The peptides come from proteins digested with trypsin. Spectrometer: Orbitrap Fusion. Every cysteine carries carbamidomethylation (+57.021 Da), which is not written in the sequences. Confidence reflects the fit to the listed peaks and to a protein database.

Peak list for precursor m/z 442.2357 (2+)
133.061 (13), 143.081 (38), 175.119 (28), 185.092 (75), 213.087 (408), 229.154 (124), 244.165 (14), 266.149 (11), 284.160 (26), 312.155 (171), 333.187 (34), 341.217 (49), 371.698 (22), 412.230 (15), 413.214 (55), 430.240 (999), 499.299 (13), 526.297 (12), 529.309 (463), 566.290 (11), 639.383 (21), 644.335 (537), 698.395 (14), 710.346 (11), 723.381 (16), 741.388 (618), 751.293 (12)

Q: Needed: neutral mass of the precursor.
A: 882.457 Da [(m/z − 1.00728) × 2].

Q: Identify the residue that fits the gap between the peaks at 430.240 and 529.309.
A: Delta = 99.069; match: valine (V) (residue mass 99.068).

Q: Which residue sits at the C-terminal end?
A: R, that is, arginine.

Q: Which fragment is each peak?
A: y1 = 175.119, y3 = 333.187, y4 = 430.240, y5 = 529.309, y6 = 644.335, y7 = 741.388, b2 = 143.081, y4-18 = 412.230, y4-17 = 413.214, y7-18 = 723.381, internal PD-28 = 185.092, internal PD = 213.087, internal PDV = 312.155

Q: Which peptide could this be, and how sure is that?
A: AAPDVPASR
Estimated confidence: 0.99

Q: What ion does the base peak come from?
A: m/z 430.240 = y4; the last 4 residues (PASR), charge 1+.

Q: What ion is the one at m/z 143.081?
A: Assignment for m/z 143.081: b2, i.e. the first 2 residues (AA), charge 1+.

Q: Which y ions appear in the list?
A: y1, y3, y4, y5, y6 and y7.

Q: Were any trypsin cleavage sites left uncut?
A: Missed sites: 0.